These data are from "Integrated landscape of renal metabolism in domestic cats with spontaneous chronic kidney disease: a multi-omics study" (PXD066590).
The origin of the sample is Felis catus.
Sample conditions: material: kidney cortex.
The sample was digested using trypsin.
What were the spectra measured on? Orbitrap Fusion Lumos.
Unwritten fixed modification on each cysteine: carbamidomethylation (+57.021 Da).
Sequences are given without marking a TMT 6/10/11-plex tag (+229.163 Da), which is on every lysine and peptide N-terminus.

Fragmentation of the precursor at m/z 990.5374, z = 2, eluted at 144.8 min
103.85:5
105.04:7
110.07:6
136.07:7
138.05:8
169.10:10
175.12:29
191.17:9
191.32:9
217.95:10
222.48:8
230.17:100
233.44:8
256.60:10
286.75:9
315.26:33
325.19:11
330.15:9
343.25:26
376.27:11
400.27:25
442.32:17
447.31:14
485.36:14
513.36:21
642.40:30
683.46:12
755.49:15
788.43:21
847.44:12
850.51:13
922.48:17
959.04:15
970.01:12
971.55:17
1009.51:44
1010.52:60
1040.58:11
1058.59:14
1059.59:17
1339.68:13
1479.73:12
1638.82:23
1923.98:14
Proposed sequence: IGIELTDSPYVVASMR
Reliability: secure
Other candidates: none found
Modifications: only the fixed ones; Mass error: +0.1 ppm; Bond coverage: 8 of 15; Protein match: Phosphoenolpyruvate carboxykinase, cytosolic [GTP] (PCK1, A0ABI7WKA3); Taxon: Felis catus; Precursor neutral mass: 1979.060 Da
Identified fragments:
mz,ion
230.17,cleaved tag
1009.51,y9
315.26,a1
642.40,b4
175.12,y1
343.25,b1
400.27,b2
513.36,b3
971.55,b7
1059.59,b8 iso1
922.48,y8
755.49,b5
1058.59,b8
485.36,a3
1040.58,b8-H2O
136.07,imm(Y)